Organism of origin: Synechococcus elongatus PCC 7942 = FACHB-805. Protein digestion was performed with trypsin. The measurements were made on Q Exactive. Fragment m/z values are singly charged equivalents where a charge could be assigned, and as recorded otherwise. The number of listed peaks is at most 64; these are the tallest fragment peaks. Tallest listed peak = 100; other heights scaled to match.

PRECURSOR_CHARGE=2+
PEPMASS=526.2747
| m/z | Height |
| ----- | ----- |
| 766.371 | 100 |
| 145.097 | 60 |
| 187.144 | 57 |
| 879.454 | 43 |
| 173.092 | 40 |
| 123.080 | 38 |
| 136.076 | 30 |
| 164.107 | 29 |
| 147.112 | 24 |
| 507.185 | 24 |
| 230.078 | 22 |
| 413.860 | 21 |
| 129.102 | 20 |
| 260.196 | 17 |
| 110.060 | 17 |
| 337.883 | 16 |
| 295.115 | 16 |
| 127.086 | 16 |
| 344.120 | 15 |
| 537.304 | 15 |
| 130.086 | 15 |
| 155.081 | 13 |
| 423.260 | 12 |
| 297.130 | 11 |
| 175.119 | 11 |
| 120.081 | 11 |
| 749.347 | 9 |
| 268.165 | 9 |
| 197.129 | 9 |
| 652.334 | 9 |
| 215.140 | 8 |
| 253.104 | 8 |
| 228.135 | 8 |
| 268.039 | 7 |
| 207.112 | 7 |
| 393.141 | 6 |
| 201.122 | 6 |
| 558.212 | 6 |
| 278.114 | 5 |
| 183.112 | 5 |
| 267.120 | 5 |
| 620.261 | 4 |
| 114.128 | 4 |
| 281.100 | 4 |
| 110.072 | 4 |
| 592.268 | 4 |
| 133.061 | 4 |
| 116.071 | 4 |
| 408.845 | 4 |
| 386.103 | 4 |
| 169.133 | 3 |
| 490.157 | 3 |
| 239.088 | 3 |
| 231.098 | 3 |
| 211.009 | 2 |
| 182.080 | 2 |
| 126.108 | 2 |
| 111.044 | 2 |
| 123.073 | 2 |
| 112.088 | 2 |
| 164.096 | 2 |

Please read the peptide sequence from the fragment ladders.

The precursor ion at m/z 526.2747 carries charge 2+, so its neutral mass is 1050.535 Da.

y ladder (C-terminus first), start = water + proton (19.018):
y1 147.112: +128.094 = K
y2 260.196: +113.084 = L/I
y3 423.260: +163.064 = Y
y4 537.304: +114.044 = N
y5 652.334: +115.030 = D
y6 766.371: +114.037 = N
y7 879.454: +113.083 = L/I
Last y ion to whole peptide (MH+): 172.09 = a gap (could be A + T, in either order)

So far the sequence reads [172.09 Da]LNDNYLK, with masses in place of the unread parts. Any L could be I.

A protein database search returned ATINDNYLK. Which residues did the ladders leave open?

AT accounts for the 172.09 gap (calc. 172.085).
Total: 1050.535 Da calculated, 1050.535 Da from the precursor.

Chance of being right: 0.99
Peak assignments: 147.11: y(1)+; 260.20: y(2)+; 423.26: y(3)+; 537.30: y(4)+; 652.33: y(5)+; 766.37: y(6)+; 879.45: y(7)+; 173.09: b(2)+; 129.10: y(1)-H2O+; 130.09: y(1)-NH3+; 749.35: y(6)-NH3+; 155.08: b(2)-H2O+; 268.17: b(3)-H2O+; 145.10: a(2)+; 187.14: int. TI-CO; 197.13: int. TI-H2O; 215.14: int. TI; 228.14: int. IN; 230.08: int. ND; 278.11: int. NY; 344.12: int. NDN; 393.14: int. DNY; 507.19: int. NDNY; 136.08: immonium Y